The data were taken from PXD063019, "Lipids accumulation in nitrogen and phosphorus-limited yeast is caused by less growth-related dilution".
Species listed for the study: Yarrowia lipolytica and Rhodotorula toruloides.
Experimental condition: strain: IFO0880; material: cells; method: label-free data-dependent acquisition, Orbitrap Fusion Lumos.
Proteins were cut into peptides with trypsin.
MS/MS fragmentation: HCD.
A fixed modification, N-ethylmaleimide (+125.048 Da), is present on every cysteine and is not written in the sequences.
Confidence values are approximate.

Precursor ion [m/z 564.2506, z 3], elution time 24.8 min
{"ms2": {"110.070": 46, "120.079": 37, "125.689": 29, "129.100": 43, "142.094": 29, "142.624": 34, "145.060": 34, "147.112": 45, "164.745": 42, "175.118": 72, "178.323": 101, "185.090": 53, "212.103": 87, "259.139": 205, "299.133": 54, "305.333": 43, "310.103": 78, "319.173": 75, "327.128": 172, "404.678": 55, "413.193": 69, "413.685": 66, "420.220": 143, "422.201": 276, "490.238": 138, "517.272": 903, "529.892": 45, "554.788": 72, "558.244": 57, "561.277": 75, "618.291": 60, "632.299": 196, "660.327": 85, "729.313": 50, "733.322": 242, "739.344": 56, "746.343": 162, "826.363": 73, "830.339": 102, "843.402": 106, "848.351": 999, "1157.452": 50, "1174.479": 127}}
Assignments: 175.118: y1 +R, 319.173: y3 +SG, 420.220: y4 +T, 517.272: y5 +P, 259.139: y5++, 632.299: y6 +D, 746.343: y7 +N, 843.402: y8 +P, 422.201: y8++, 490.238: b4, 561.277: b5 +A, 618.291: b6 +G, 733.322: b7 +D, 848.351: b8 +D, 1174.479: b11 +PND, 729.313: y7-NH3, 826.363: y8-NH3, 413.193: y8-H2O++, 413.685: y8-NH3++, 830.339: b8-H2O, 1157.452: b11-NH3, 558.244: prec-H2O+++, 145.060: int SG, 212.103: int PN, 327.128: int DPN, 120.079: imm(F)
Sequence: ARFDAGDDPNDPTSGR
Conf.: very strong
Modified residues: none; Molecular formula: C68H103N23O28; Calculated monoisotopic mass: 1689.7343 Da; Mass error: -2.6 ppm; Matched intensity: 83%; Bonds covered: 11 of 15; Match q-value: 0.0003; Precursor neutral mass: 1689.730 Da; Stretches of unproven order: A1-D4, S14-G15